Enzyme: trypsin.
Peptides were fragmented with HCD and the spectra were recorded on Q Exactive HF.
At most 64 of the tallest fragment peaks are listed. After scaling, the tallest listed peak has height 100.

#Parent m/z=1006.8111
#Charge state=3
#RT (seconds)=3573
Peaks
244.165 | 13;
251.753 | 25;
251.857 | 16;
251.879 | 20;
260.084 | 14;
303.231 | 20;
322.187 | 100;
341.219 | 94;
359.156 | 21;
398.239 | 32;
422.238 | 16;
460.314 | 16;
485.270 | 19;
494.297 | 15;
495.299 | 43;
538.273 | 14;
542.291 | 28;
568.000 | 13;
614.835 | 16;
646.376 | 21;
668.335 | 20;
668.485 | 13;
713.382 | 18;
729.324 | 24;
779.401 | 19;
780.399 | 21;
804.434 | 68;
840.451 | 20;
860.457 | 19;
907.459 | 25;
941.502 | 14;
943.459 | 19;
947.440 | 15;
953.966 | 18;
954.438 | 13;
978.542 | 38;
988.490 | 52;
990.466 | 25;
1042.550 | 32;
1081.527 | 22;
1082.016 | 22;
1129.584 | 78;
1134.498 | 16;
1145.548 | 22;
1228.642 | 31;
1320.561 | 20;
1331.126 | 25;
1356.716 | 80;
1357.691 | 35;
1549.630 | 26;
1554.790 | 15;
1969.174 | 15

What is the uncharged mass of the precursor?
The expression (m/z − 1.00728) × 3 evaluates to 3017.411 Da.

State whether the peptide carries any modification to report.
Yes, it carries carbamidomethylation on C6.

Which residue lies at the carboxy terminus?
It is lysine (K).

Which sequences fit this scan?
VGDSPC[+57.0215]LGAGGYADNDIGAVSTTGHGESILK [0.99]

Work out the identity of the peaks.
y4 at 460.31, y6 at 646.38, y8 at 840.45, y9 at 941.50, y10 at 1042.55, y11 at 1129.58, y12 at 1228.64, y12^2 at 614.84, y14 at 1356.72, y18^2 at 907.46, y22^2 at 1081.53, y24^2 at 1145.55, b4 at 359.16, b7 at 729.32, b12 at 1134.50, b14 at 1320.56, b16 at 1549.63, int(IGAV) at 341.22

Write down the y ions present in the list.
y4, y6, y8, y9, y10, y11, y12, y14, y18, y22 and y24.

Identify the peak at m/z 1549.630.
m/z 1549.630 corresponds to b16, i.e. the first 16 residues (VGDSPCLGAGGYADND), charge 1+.